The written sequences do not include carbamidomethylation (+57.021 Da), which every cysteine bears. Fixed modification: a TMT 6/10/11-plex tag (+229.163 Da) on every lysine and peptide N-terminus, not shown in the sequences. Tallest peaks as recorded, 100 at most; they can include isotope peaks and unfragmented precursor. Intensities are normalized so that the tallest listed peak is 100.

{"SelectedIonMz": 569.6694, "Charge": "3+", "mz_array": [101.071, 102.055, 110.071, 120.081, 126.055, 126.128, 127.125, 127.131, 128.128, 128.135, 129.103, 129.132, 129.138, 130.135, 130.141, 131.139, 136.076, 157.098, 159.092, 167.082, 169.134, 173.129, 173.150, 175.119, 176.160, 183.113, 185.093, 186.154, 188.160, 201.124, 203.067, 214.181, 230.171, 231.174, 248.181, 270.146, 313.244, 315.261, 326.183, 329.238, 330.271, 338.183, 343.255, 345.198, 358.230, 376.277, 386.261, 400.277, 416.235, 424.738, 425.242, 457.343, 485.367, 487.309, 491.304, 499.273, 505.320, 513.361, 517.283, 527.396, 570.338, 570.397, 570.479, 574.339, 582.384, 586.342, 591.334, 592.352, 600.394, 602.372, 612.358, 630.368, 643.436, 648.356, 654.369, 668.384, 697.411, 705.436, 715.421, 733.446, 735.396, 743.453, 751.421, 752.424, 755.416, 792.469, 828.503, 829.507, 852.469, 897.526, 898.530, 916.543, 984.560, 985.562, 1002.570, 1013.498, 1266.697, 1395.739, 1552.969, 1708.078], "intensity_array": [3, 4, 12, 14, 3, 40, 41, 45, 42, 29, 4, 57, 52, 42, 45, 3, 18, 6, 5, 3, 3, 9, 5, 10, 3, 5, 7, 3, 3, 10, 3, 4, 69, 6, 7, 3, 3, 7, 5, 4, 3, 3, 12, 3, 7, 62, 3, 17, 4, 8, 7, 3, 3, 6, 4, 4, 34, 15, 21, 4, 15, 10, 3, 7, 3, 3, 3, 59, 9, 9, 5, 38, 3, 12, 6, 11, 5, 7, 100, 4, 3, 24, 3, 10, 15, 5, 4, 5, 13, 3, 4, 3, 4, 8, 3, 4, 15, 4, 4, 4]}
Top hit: IGISDISSLSEK
Certainty: 99%
Chemical formula: C69[13C]8H133N15[15N]2O25
Theoretical neutral mass: 1705.9868 Da
Matched intensity: 67%
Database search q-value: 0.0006
Source protein: Telomere-associated protein RIF1 (RIF1, Q5UIP0)
Residues: 1700-1711
Species: Homo sapiens
Precursor neutral mass: 1705.986 Da
Assignments:
mz,ion
715.421,b5
230.171,intact tag
376.277,y1
592.352,y3
129.132,reporter ion
129.138,reporter ion
127.131,reporter ion
130.141,reporter ion
128.128,reporter ion
130.135,reporter ion
127.125,reporter ion
126.128,reporter ion
505.320,y2
128.135,reporter ion
400.277,b2
513.361,b3
343.255,b1
201.124,IS internal
600.394,b4
173.129,IS-CO internal
705.436,y4
315.261,a1
574.339,y3-H2O
654.369,y10^2+
487.309,y2-H2O
231.174,intact tag M+1
792.469,y5
697.411,b5-H2O
183.113,IS-H2O internal
102.055,immonium E
984.560,b8-H2O
828.503,b6
203.067,SD internal
897.526,b7-H2O
485.367,a3
1002.570,b8
131.139,reporter ion
582.384,b4-H2O

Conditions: Sample organism: Homo sapiens. Recorded for this sample: strain: iPSC line with NKX2-1 GFP and SFTPC tdTomato reporters; material: iPSC-derived alveolar epithelial type 2 cells; genotype: doxycycline-inducible KRAS G12D in AAVS1; extract: whole proteome; tmt mix: doxycycline vs vehicle. The sample was digested using trypsin. Spectra were acquired on Q Exactive HF-X. Processing: isotope clusters collapsed and converted to charge 1; other peaks left as measured.